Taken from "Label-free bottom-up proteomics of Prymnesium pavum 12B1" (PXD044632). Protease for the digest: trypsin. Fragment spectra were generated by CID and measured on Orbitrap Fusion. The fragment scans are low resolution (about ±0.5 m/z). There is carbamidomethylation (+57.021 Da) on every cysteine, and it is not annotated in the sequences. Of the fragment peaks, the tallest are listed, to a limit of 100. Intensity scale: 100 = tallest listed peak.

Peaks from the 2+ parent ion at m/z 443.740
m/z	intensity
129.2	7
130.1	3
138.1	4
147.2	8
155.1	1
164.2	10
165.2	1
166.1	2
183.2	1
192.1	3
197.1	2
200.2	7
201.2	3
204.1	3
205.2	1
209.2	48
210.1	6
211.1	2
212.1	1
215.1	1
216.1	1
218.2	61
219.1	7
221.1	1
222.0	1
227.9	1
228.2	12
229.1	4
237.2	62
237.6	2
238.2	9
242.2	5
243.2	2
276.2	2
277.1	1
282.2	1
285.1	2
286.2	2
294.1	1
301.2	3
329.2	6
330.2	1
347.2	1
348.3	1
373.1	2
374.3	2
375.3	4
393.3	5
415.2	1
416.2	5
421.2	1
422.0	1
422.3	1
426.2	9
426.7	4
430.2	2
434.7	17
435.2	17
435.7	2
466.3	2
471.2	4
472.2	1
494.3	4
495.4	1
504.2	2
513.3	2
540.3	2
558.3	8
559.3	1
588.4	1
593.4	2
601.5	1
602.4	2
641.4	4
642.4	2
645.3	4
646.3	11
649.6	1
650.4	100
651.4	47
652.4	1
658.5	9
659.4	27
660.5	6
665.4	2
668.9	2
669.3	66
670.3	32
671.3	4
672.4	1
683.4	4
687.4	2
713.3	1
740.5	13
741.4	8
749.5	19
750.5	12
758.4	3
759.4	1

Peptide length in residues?
It has 8 residues.

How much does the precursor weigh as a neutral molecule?
With 1.00728 as the proton mass, (m/z − 1.00728) × 2 = 885.465 Da.

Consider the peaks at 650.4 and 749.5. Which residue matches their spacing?
Spacing 99.1 -> valine (V), residue mass 99.1.

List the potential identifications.
HVGVFEAK 0.99

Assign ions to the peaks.
129.2 y1-H2O, 147.2 y1, 200.2 y2-H2O, 209.2 a2, 218.2 y2, 237.2 b2, 276.2 b3-H2O, 329.2 y3-H2O, 393.3 b4, 434.7 prec-H2O 2+, 494.3 y4, 495.4 y4 iso1, 540.3 b5, 593.4 y5, 641.4 a6, 650.4 y6, 651.4 y6 iso1, 669.3 b6, 670.3 b6 iso1, 740.5 b7, 741.4 b7 iso1, 749.5 y7, 750.5 y7 iso1

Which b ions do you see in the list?
b2, b4, b5, b6 and b7.